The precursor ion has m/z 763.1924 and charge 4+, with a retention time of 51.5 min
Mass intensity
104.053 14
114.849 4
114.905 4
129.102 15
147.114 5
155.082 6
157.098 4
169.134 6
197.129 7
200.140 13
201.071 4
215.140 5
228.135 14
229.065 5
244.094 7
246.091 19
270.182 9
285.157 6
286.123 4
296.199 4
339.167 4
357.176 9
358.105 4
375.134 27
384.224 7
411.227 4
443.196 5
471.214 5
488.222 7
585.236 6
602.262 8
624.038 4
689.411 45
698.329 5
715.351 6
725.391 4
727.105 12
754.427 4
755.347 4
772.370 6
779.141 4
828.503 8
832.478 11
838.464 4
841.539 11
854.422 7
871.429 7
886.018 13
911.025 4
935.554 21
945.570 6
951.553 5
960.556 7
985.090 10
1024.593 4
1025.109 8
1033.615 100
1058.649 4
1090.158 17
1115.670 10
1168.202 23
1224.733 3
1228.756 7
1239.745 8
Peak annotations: 147.11 is y1 +K | 832.48 is y7 | 945.57 is y8 +I | 1058.65 is y9 +L | 1115.67 is y10 +G | 1228.76 is y11 +I | 828.50 is y15++ | 886.02 is y16++ +D | 935.55 is y17++ +V | 624.04 is y17+++ | 985.09 is y18++ +V | 1033.62 is y19++ +P | 689.41 is y19+++ | 1090.16 is y20++ +L | 727.11 is y20+++ | 1168.20 is y22++ +GV | 779.14 is y22+++ | 1224.73 is y23++ +I | 246.09 is b2 +MN | 375.13 is b3 +E | 488.22 is b4 +L | 602.26 is b5 +N | 715.35 is b6 +I | 772.37 is b7 +G | 871.43 is b8 +V | 129.10 is y1-H2O | 1025.11 is y19-NH3++ | 229.07 is b2-NH3 | 358.11 is b3-NH3 | 585.24 is b5-NH3 | 698.33 is b6-NH3 | 755.35 is b7-NH3 | 854.42 is b8-NH3 | 157.10 is int. GV | 169.13 is int. PV-CO | 197.13 is int. PV | 200.14 is int. LN-CO | 215.14 is int. IT | 228.14 is int. LN | 244.09 is int. NE | 270.18 is int. IGV | 285.16 is int. NIG | 296.20 is int. PVV | 339.17 is int. NEL-H2O | 357.18 is int. NEL | 384.22 is int. NIGV | 411.23 is int. PVVD | 104.05 is imm. M
Potential peptides: {"MNELNIGVLPVVDGEKLIGLITEKDIVK": "about even", "MNELNIGVIPVVDGEKLIGLLTEKDIVK": "about even"}
Mass alone cannot separate the I and L versions.
Measured neutral mass: 3048.740 Da

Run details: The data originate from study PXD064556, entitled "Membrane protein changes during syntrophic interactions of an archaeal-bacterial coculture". The study's record names Nitratidesulfovibrio vulgaris str. Hildenborough and Methanococcus maripaludis S2. The sample: treatment: monoculture; material: whole cells; medium: CCMA medium, anaerobic, 37 °C; time: stationary phase. The proteins were cleaved with trypsin. Measured on Orbitrap Exploris 480 (HCD).